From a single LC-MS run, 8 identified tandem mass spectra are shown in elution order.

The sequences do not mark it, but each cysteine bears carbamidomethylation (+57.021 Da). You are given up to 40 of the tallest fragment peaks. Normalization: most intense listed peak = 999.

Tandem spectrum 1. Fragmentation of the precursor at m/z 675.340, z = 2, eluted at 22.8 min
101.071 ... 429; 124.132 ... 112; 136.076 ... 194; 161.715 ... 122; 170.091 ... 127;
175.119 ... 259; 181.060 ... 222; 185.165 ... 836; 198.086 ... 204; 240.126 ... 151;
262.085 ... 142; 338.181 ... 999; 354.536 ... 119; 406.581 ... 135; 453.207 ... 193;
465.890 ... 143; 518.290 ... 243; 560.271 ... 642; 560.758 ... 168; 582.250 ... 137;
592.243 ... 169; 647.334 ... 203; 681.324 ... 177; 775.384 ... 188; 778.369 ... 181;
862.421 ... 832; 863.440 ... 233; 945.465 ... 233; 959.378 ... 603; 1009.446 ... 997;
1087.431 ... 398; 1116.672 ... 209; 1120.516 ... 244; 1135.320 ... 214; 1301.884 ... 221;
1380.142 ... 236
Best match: VIQM(ox)SQETLER, 99%
Monoisotopic mass: 1348.6657 Da; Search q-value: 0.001; Neutral mass: 1348.665 Da
Peak labels:
* 175.119 = y1
* 518.290 = y4
* 647.334 = y5
* 775.384 = y6
* 862.421 = y7
* 1009.446 = y8
* 1120.516 = y9-NH3
* 560.758 = y9-NH3++
* 185.165 = a2
* 101.071 = imm Q

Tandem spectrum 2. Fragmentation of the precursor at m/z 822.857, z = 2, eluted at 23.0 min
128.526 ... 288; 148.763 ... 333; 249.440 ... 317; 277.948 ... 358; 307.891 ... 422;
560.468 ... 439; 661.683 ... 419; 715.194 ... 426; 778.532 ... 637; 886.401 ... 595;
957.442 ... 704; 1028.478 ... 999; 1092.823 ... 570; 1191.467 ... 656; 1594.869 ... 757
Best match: AECQQAAYEYQQR, 90%
Monoisotopic mass: 1643.6998 Da; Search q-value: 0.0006; Neutral mass: 1643.699 Da
Peak labels:
* 886.401 = y6
* 957.442 = y7
* 1028.478 = y8

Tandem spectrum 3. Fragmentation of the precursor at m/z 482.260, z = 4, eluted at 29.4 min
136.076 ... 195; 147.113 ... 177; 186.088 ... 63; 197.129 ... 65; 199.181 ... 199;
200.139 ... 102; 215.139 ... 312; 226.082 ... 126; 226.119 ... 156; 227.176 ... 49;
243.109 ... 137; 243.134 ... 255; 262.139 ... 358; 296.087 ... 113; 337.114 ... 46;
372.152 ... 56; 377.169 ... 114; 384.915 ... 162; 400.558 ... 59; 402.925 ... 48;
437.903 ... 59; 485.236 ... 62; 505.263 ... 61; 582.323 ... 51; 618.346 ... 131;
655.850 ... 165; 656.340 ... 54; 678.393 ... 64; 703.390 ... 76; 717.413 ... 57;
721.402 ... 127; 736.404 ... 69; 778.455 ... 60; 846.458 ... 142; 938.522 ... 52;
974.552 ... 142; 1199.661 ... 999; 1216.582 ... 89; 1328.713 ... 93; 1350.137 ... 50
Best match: NQEIIEPQKEVLKDDK, 99%
Monoisotopic mass: 1925.0106 Da; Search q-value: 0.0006; Neutral mass: 1925.011 Da
Peak labels:
* 147.113 = y1
* 262.139 = y2
* 377.169 = y3
* 505.263 = y4
* 618.346 = y5
* 717.413 = y6
* 846.458 = y7
* 974.552 = y8
* 1199.661 = y10
* 400.558 = y10+++
* 1328.713 = y11
* 721.402 = y12++
* 243.109 = b2
* 372.152 = b3
* 485.236 = b4
* 655.850 = y11-H2O++
* 656.340 = y11-NH3++
* 226.082 = b2-NH3
* 199.181 = internal II-CO
* 215.139 = internal EI-CO
* 226.119 = internal PQ
* 227.176 = internal II
* 243.134 = internal EI
* 582.323 = internal PQKEV

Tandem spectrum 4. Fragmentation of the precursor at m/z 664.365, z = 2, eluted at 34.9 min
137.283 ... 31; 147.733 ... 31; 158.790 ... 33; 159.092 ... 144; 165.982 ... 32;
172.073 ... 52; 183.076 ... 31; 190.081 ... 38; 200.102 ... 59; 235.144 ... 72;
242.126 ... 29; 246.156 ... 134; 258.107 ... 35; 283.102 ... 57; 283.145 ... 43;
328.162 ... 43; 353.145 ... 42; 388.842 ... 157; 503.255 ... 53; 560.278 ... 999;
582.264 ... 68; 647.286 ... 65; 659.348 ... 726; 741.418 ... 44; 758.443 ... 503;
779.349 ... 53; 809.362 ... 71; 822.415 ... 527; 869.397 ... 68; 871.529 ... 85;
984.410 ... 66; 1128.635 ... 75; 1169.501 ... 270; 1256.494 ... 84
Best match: AQQELPTVQSVK, 90%
Monoisotopic mass: 1326.7143 Da; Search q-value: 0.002; Neutral mass: 1326.715 Da
Peak labels:
* 758.443 = y7
* 871.529 = y8
* 1128.635 = y10
* 200.102 = b2
* 328.162 = b3
* 741.418 = y7-NH3
* 183.076 = b2-NH3

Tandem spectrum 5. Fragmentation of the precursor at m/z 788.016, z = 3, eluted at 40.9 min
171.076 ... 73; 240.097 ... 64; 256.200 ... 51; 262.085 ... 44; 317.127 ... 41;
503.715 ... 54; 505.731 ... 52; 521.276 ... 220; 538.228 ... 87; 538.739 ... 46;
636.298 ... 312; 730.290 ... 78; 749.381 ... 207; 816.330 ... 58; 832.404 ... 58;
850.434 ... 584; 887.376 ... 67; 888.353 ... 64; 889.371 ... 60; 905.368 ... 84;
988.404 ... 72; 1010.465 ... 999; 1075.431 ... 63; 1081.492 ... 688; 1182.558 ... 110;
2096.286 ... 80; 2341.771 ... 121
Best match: VGCTNTNSATSSTACTLDCTLK, 90%
Monoisotopic mass: 2361.0247 Da; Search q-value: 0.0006; Neutral mass: 2361.026 Da
Peak labels:
* 521.276 = y4
* 636.298 = y5
* 749.381 = y6
* 850.434 = y7
* 1010.465 = y8
* 505.731 = y8++
* 1081.492 = y9
* 1182.558 = y10
* 317.127 = b3
* 905.368 = b9
* 730.290 = b7-NH3
* 816.330 = b8-H2O
* 887.376 = b9-H2O
* 888.353 = b9-NH3
* 988.404 = b10-H2O
* 1075.431 = b11-H2O
* 262.085 = internal CT

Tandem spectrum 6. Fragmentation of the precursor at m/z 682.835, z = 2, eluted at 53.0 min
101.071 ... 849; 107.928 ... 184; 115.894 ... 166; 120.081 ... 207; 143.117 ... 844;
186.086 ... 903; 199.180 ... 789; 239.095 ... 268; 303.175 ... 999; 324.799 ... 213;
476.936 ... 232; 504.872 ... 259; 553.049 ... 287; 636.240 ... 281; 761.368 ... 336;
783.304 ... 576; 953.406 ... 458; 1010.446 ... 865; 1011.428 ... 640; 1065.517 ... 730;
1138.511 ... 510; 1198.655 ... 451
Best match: ILQGGLFDCEGR, 90%
Monoisotopic mass: 1363.6554 Da; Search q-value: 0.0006; Neutral mass: 1363.655 Da
Peak labels:
* 636.240 = y5
* 783.304 = y6
* 953.406 = y8
* 1010.446 = y9
* 1138.511 = y10
* 199.180 = a2
* 101.071 = imm Q
* 120.081 = imm F

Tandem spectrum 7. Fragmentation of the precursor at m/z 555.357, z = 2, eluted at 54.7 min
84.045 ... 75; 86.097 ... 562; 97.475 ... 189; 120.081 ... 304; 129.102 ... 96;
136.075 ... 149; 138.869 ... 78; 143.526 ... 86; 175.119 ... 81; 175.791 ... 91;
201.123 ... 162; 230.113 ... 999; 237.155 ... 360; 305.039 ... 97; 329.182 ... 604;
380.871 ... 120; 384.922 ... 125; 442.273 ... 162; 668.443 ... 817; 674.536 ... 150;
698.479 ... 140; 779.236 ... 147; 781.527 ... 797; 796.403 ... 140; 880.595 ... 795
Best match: TQVIILAPVR, 99%
Monoisotopic mass: 1108.6968 Da; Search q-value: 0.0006; Neutral mass: 1108.699 Da
Peak labels:
* 175.119 = y1
* 781.527 = y7
* 880.595 = y8
* 230.113 = b2
* 329.182 = b3
* 84.045 = imm Q-NH3
* 86.097 = imm L/I

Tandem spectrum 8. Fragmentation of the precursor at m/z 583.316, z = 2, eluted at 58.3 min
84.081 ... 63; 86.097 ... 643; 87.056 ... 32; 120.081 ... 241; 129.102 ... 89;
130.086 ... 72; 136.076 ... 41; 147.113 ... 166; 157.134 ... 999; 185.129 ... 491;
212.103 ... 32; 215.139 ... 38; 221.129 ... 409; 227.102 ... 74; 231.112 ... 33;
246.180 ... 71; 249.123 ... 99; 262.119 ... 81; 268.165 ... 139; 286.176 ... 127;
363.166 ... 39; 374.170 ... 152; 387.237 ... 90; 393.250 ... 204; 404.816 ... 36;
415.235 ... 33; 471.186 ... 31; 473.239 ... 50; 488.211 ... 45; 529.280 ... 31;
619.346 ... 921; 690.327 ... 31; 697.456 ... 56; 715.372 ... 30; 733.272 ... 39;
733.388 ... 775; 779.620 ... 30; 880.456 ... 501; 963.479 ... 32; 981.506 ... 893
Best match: ALTFNPEFVK, 99%
Monoisotopic mass: 1164.6179 Da; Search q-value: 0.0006; Neutral mass: 1164.617 Da
Peak labels:
* 147.113 = y1
* 246.180 = y2
* 393.250 = y3
* 619.346 = y5
* 733.388 = y6
* 880.456 = y7
* 981.506 = y8
* 185.129 = b2
* 286.176 = b3
* 129.102 = y1-H2O
* 130.086 = y1-NH3
* 715.372 = y6-H2O
* 268.165 = b3-H2O
* 415.235 = b4-H2O
* 529.280 = b5-H2O
* 157.134 = a2
* 212.103 = internal NP
* 215.139 = internal LT
* 221.129 = internal TF-CO
* 227.102 = internal PE
* 231.112 = internal TF-H2O
* 249.123 = internal TF
* 262.119 = internal FN
* 363.166 = internal TFN
* 374.170 = internal PEF
* 473.239 = internal PEFV
* 488.211 = internal FNPE
* 84.081 = imm K-NH3
* 86.097 = imm L/I
* 87.056 = imm N
* 120.081 = imm F

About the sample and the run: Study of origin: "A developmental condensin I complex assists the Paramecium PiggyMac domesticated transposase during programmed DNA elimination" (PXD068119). Derived from Paramecium tetraurelia. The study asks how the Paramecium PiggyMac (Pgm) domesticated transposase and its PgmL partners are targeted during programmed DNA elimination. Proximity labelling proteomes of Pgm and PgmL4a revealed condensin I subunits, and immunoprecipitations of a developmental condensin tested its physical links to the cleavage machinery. Digestion protease: trypsin. Instrument for these spectra: timsTOF Pro 2.